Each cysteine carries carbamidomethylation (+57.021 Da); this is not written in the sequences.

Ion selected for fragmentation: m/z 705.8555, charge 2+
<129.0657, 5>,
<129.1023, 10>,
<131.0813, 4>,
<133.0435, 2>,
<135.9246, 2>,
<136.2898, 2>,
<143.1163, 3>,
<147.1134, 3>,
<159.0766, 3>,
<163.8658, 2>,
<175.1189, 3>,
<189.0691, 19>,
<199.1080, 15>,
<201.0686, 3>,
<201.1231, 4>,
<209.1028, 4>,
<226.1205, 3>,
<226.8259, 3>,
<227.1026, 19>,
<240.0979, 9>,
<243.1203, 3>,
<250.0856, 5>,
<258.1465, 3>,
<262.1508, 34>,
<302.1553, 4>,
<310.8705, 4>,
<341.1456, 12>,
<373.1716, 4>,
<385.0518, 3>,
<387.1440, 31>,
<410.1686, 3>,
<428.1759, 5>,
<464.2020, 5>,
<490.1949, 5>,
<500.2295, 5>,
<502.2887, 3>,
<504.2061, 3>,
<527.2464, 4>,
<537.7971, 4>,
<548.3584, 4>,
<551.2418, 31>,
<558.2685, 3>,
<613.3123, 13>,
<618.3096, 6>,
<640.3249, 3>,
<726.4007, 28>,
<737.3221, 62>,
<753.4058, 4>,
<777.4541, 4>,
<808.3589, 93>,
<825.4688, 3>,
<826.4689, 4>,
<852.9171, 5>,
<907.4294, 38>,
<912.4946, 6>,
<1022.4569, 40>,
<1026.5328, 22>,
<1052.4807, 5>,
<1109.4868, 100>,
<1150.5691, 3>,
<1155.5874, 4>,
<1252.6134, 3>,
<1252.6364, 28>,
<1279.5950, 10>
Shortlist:
1) SAPENSVILLHAC (confidence 0.99)
Mods: only the fixed ones
Theoretical neutral mass: 1409.6973 Da
Error: -0.6 ppm
Intensity explained: 23%
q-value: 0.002
Taxon: Trichoplusia ni
Residues the ladder does not order: S1-A2, A12-C13
Marked peaks: a2 at 131.0813, imm. C(cam) at 133.0435, b2 at 159.0766, y2 at 250.0856, PEN internal at 341.1456, y3 at 387.1440, PENS internal at 428.1759, y4 at 500.2295, PENSV internal at 527.2464, y5 at 613.3123, y11-NH3++ at 618.3096, y6 at 726.4007, y7 at 825.4688, y8 at 912.4946, y9 at 1026.5328, y10 at 1155.5874, y11 at 1252.6364

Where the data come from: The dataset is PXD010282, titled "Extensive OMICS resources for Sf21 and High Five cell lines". The study's record names Spodoptera frugiperda and Trichoplusia ni. Conditions of this sample: strain: High Five; material: cells; extract: tryptic peptides, high pH reversed-phase prefractionated; method: MaxQuant Andromeda peak list, HCD FTMS. Proteins were proteolysed with trypsin. Fragment peaks have been charge-reduced to 1+ wherever their charge could be determined.